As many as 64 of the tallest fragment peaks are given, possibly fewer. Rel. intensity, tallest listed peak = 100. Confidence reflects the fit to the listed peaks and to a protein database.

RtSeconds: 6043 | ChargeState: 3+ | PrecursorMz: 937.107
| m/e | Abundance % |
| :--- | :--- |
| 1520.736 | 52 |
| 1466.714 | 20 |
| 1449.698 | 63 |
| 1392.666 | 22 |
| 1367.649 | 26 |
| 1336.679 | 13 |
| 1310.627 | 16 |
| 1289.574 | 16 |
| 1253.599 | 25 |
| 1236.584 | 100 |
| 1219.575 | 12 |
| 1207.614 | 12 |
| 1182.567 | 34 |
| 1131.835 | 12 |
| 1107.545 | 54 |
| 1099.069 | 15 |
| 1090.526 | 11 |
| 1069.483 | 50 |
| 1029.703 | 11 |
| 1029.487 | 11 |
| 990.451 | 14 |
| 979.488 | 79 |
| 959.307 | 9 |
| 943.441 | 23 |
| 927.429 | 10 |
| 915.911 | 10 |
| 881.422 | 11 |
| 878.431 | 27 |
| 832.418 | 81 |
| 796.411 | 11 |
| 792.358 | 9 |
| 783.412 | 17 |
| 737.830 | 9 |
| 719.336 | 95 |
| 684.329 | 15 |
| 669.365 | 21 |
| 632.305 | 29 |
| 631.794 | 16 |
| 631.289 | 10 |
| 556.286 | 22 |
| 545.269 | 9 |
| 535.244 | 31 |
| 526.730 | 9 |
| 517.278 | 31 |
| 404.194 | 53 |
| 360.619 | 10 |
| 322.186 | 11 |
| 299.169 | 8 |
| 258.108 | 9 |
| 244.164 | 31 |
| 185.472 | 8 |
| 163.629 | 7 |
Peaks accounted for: none made
Match: unidentified
Precursor neutral mass: 2808.299 Da

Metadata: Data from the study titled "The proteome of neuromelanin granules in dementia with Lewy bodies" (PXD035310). Sample source (organism): Homo sapiens. Digestion enzyme: trypsin. Run on Orbitrap Fusion Lumos, fragmented with HCD.